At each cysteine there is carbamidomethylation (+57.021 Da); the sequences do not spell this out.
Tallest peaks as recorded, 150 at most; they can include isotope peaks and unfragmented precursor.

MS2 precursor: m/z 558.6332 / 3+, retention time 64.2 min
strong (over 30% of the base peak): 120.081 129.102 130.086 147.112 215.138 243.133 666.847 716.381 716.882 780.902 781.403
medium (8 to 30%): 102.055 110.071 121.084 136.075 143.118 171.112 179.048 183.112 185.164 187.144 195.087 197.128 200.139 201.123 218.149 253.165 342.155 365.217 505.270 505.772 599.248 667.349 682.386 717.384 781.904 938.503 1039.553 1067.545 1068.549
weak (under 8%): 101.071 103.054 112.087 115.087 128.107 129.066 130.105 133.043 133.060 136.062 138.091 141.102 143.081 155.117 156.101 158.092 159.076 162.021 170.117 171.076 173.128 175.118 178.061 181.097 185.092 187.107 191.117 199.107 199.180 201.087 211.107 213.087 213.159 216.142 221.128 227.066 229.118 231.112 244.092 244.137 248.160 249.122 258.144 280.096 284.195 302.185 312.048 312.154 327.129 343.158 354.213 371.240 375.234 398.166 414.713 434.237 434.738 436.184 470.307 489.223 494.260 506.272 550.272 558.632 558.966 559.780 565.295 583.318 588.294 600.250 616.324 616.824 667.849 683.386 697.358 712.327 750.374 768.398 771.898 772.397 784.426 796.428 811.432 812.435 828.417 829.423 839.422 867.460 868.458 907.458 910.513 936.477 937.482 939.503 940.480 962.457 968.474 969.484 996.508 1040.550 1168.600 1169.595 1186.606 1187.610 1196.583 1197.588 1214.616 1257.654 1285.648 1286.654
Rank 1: IEVTLRPDNAAEFAK (99%)
PTMs: none; Molecular formula: C74H120N20O24; Precursor error: -0.4 ppm; Cleavages seen: 11 of 14; Neutral mass: 1672.878 Da; Stretches of unproven order: L5-R6, P7-D8, N9-A10
Peaks accounted for: 147.112 y1, 218.149 y2, 365.217 y3, 183.112 y3^2+, 494.260 y4, 565.295 y5, 750.374 y7, 962.457 y9, 616.324 y11^2+, 666.847 y12^2+, 716.381 y13^2+, 780.902 y14^2+, 243.133 b2, 129.102 y1-18, 130.086 y1-17, 200.139 y2-18, 201.123 y2-17, 1214.616 y11-17, 771.898 y14-18^2+, 215.138 a2, 558.632 parent^3+, 115.087 int AA-28, 143.081 int AA, 185.092 int PD-28, 201.087 int AE, 211.107 int EV-18, 213.087 int PD, 229.118 int EV, 327.129 int PDN, 371.240 int TLR, 398.166 int PDNA, 470.307 int VTLR, 102.055 imm. E, 112.087 imm. R-17, 120.081 imm. F, 121.084 imm. F iso1, 130.105 y1-18 iso1, 216.142 a2 iso1, 244.137 b2 iso1, 558.966 parent^3+ iso1, 616.824 y11^2+ iso1, 667.349 y12^2+ iso1, 667.849 y12^2+ iso2, 716.882 y13^2+ iso1, 717.384 y13^2+ iso2, 772.397 y14-18^2+ iso1, 781.403 y14^2+ iso1, 781.904 y14^2+ iso2

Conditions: Organism of origin: Brugia malayi. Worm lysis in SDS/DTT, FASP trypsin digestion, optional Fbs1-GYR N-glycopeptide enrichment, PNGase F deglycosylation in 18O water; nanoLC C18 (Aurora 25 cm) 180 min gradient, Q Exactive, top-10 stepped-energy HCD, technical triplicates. Conditions of this sample: material: microfilariae; time: microfilariae; treatment: PNGase F deglycosylation in 18O water; extract: total tryptic peptides (no enrichment). Peptides were generated by digestion with trypsin. The spectra come from Q Exactive, and fragmentation was by HCD.